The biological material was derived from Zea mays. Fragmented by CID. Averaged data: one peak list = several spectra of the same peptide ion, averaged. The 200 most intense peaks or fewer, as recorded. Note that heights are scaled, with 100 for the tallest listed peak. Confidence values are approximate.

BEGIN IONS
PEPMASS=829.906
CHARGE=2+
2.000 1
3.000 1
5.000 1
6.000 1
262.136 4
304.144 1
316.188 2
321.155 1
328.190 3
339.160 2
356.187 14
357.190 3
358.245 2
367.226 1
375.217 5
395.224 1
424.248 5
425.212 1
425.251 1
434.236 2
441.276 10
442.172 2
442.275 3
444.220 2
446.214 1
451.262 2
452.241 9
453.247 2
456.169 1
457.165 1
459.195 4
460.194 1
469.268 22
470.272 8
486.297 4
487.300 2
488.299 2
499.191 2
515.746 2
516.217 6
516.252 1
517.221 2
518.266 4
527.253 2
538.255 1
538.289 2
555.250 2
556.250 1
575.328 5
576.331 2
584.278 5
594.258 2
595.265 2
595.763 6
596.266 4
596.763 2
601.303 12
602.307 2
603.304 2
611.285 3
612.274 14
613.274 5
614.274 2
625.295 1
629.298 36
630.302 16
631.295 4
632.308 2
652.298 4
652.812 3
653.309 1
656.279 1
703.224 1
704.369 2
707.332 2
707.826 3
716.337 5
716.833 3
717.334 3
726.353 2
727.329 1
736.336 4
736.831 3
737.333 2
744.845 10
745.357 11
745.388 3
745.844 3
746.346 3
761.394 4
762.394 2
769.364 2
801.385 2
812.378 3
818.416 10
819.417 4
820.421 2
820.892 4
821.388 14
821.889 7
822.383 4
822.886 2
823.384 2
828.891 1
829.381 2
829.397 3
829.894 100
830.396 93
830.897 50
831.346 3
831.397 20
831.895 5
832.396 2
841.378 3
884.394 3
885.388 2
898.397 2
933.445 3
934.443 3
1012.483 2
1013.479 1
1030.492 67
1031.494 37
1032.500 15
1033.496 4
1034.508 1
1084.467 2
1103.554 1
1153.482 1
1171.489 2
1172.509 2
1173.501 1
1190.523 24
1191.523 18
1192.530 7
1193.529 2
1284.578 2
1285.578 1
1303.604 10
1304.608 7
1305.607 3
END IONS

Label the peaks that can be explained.
y(2) at 262.136, a(4) at 328.190, b(4)-NH3 at 339.160, b(4) at 356.187, b(4) 13C at 357.190, y(3) at 375.217, a(5) at 441.276, a(5) 13C at 442.275, b(5)-H2O at 451.262, b(5)-NH3 at 452.241, b(5)-NH3 13C at 453.247, internal-PDGGE at 456.169, internal-GQLC(+57.02) at 459.195, internal-GQLC(+57.02) 13C at 460.194, b(5) at 469.268, b(5) 13C at 470.272, y(4) at 488.299, y(10) 2+ at 515.746, y(10) 2+ 13C at 516.252, y(5) at 575.328, y(5) 13C at 576.331, y(11) 2+ at 595.763, y(11) 2+ 13C at 596.266, y(11) 2+ 13C2 at 596.763, a(6) at 601.303, a(6) 13C at 602.307, b(6)-H2O at 611.285, b(6)-NH3 at 612.274, b(6)-NH3 13C at 613.274, b(6)-NH3 13C2 at 614.274, b(6) at 629.298, b(6) 13C at 630.302, b(6) 13C2 at 631.295, b(6) 13C3 at 632.308, y(12) 2+ at 652.298, y(6) at 704.369, y(13)-H2O 2+ at 707.332, y(13)-NH3 2+ at 707.826, y(13) 2+ at 716.337, y(13) 2+ 13C at 716.833, y(13) 2+ 13C2 at 717.334, b(7) at 726.353, y(14)-NH3 2+ at 736.336, y(14)-NH3 2+ 13C at 736.831, y(14)-NH3 2+ 13C2 at 737.333, y(14) 2+ at 744.845, y(14) 2+ 13C at 745.357, y(7) at 761.394, y(7) 13C at 762.394, y(15) 2+ at 801.385, y(8) at 818.416, y(8) 13C at 819.417, y(8) 13C2 at 820.421, parent-H2O 2+ at 820.892, parent-NH3 2+ at 821.388, parent-NH3 2+ 13C at 821.889, parent-NH3 2+ 13C2 at 822.383, parent-NH3 2+ 13C3 at 822.886, parent 2+ at 829.894, parent 2+ 13C at 830.396, parent 2+ 13C2 at 830.897, parent 2+ 13C3 at 831.397, b(8) at 841.378, b(9) at 898.397, y(9) at 933.445, y(9) 13C at 934.443, y(10)-H2O at 1012.483, y(10)-H2O 13C at 1013.479, y(10) at 1030.492, y(10) 13C at 1031.494, y(10) 13C2 at 1032.500, y(10) 13C3 at 1033.496, b(11) at 1084.467, b(12)-H2O at 1153.482, b(12) at 1171.489, y(11)-H2O at 1172.509, y(11)-H2O 13C at 1173.501, y(11) at 1190.523, y(11) 13C at 1191.523, y(11) 13C2 at 1192.530, y(11) 13C3 at 1193.529, b(13) at 1284.578, b(13) 13C at 1285.578, y(12) at 1303.604, y(12) 13C at 1304.608, y(12) 13C2 at 1305.607

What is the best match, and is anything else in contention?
{"GLGQLC(+57.02)PDGGESLLDK": "99%"}

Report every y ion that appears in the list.
y2, y3, y4, y5, y6, y7, y8, y9, y10, y11, y12, y13, y14 and y15.

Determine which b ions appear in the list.
b4, b5, b6, b7, b8, b9, b11, b12 and b13.

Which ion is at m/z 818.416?
m/z 818.416 is labelled y(8), which refers to the last 8 residues (GGESLLDK), charge 1+.